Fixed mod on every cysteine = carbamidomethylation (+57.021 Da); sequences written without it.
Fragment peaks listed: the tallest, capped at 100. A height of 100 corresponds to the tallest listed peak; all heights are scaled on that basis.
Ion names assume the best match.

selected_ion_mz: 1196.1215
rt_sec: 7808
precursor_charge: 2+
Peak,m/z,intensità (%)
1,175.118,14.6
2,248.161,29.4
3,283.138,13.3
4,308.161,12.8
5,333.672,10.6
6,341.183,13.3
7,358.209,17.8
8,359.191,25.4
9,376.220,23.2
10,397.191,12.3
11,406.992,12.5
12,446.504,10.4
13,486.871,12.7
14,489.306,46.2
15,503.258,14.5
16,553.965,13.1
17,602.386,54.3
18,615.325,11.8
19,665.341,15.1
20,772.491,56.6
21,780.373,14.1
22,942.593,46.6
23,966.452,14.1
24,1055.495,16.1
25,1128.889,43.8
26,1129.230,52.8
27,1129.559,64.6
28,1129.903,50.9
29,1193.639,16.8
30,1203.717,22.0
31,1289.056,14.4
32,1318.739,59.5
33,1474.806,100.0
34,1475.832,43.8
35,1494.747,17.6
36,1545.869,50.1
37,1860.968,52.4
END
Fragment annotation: y2 +TK at 248.161, y3 +Q at 376.220, y4 +L at 489.306, y5 +L at 602.386, y7 +GL at 772.491, y9 +GL at 942.593, y11 +NF at 1203.717, y12 +D at 1318.739, y14 +GV at 1474.806, y15 +A at 1545.869, y18 +SNN at 1860.968, y3-H2O at 358.209, y3-NH3 at 359.191, b11-H2O at 1055.495
Match: GLTCVSNNAGVDNFGLGLLLQTK 0.99
PTMs: only the fixed ones | Molecular formula: C103H171N29O34S | Monoisotopic mass: 2390.2264 Da | Error: +0.9 ppm | Matched intensity: 55% | Bond coverage: 11 of 22 | Measured neutral mass: 2390.228 Da

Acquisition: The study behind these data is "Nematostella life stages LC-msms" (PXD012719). The sample was taken from Nematostella vectensis. Enzymatic digestion was performed using trypsin. How were the spectra acquired? On Q Exactive, using HCD.